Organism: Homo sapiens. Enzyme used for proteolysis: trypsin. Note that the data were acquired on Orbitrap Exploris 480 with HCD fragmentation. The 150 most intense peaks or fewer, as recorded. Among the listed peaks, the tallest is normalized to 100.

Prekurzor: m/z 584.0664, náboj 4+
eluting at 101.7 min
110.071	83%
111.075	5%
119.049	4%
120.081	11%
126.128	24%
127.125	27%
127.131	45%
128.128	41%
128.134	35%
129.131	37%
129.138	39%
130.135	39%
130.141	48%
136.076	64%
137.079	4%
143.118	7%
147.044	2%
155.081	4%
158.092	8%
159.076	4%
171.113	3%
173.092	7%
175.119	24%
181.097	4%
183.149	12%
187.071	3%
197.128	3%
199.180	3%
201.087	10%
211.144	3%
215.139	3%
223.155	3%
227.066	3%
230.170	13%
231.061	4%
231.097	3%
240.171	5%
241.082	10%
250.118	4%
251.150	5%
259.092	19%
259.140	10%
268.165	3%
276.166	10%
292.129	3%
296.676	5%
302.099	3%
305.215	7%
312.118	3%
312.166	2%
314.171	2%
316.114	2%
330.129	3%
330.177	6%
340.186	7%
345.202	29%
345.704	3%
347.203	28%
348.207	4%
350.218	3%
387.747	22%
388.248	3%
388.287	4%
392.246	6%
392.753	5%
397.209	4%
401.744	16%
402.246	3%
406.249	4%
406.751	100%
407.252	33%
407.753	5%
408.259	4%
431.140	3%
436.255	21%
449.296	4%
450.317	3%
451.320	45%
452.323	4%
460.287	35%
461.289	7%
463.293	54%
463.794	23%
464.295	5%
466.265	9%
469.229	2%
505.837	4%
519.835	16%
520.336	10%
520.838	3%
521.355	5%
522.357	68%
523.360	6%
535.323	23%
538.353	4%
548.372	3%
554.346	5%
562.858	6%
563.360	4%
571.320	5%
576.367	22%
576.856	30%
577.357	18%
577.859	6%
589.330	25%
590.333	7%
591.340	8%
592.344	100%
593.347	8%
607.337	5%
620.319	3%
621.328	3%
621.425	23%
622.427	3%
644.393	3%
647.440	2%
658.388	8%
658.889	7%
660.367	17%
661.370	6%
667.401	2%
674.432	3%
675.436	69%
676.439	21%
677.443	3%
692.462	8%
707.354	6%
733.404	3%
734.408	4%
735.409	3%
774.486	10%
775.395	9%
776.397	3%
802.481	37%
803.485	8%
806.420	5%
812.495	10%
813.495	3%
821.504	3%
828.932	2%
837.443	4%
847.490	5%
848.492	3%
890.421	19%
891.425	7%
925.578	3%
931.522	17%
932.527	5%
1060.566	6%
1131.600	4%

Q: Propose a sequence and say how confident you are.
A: (+304.21)-SAIVHLINYQDDAELATR
How sure: 99%

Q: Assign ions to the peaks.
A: H immonium at 110.071 | H immonium isotope at 111.075 | reporter at 126.128 | reporter at 127.125 | reporter at 127.131 | reporter at 128.128 | reporter at 128.134 | reporter at 129.131 | reporter at 129.138 | reporter at 130.135 | reporter at 130.141 | Y immonium at 136.076 | Y immonium isotope at 137.079 | int. AT-H2O at 155.081 | y1-NH3 at 158.092 | int. DA-CO at 159.076 | int. AT at 173.092 | y1 at 175.119 | int. DA at 187.071 | int. AE at 201.087 | int. HL-CO at 223.155 | int. DD at 231.061 | int. HL at 251.150 | y2-NH3 at 259.140 | y2 at 276.166 | int. YQ at 292.129 | int. DDA at 302.099 | cleaved tag at 305.215 | int. AEL at 314.171 | int. DAE at 316.114 | y3-NH3 at 330.177 | y3 at 347.203 | y3 isotope at 348.207 | int. IVH at 350.218 | b1 at 392.246 | b5(2+) at 406.751 | b5(2+) isotope at 407.252 | b5(2+) 2nd isotope at 407.753 | b5(2+) 3rd isotope at 408.259 | int. DDAE at 431.140 | y4 at 460.287 | y4 isotope at 461.289 | b6(2+) at 463.293 | b6(2+) isotope at 463.794 | b6(2+) 2nd isotope at 464.295 | b7(2+) at 519.835 | b7(2+) isotope at 520.336 | b7(2+) 2nd isotope at 520.838 | a3 at 548.372 | y5-H2O at 571.320 | b3 at 576.367 | b8(2+) at 576.856 | b8(2+) isotope at 577.357 | b8(2+) 2nd isotope at 577.859 | y5 at 589.330 | y5 isotope at 590.333 | a4 at 647.440 | b9(2+) at 658.388 | b9(2+) isotope at 658.889 | y6 at 660.367 | y6 isotope at 661.370 | b4 at 675.436 | b4 isotope at 676.439 | b4 2nd isotope at 677.443 | y7 at 775.395 | y7 isotope at 776.397 | b5 at 812.495 | b5 isotope at 813.495 | b12-NH3(2+) at 828.932 | b12(2+) at 837.443 | y8 at 890.421 | y8 isotope at 891.425 | b6 at 925.578

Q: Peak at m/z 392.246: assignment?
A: m/z 392.246 is b1: the first residue (S), charge 1+.